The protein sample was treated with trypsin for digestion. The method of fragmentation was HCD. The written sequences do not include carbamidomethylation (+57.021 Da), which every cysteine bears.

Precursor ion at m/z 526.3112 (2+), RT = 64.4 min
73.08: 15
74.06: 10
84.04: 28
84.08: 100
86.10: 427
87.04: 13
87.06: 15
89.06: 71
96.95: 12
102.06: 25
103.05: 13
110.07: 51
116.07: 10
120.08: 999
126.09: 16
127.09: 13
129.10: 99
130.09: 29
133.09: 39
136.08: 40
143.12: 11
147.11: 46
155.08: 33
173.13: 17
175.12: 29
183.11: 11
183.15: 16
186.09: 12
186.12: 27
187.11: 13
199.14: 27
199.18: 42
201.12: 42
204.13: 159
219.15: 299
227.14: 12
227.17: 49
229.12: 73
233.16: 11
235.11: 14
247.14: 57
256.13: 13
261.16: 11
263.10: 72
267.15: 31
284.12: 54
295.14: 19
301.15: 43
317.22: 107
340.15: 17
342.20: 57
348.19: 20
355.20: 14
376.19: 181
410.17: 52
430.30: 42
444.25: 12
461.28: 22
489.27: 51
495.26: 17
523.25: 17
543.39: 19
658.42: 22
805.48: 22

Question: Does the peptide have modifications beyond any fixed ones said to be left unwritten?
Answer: No reportable modification.

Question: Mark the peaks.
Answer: y1 +K at 147.11 | y2 +G at 204.13 | y3 +I at 317.22 | y4 +L at 430.30 | y5 +I at 543.39 | y6 +D at 658.42 | y7 +F at 805.48 | b2 +VF at 247.14 | y1-18 at 129.10 | y1-17 at 130.09 | y2-18 at 186.12 | y2-17 at 187.11 | a2 at 219.15 | int. IL-28 at 199.18 | int. DI-28 at 201.12 | int. IL at 227.17 | int. DI at 229.12 | int. FD-28 at 235.11 | int. FD at 263.10 | int. FF-28 at 267.15 | int. FF at 295.14 | int. DIL at 342.20 | int. FDI at 376.19 | int. FFD at 410.17 | int. FDIL at 489.27 | int. FFDI at 523.25 | imm K-17 at 84.08 | imm L/I at 86.10 | imm F at 120.08

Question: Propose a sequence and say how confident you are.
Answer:
* VFFDILIGK	0.99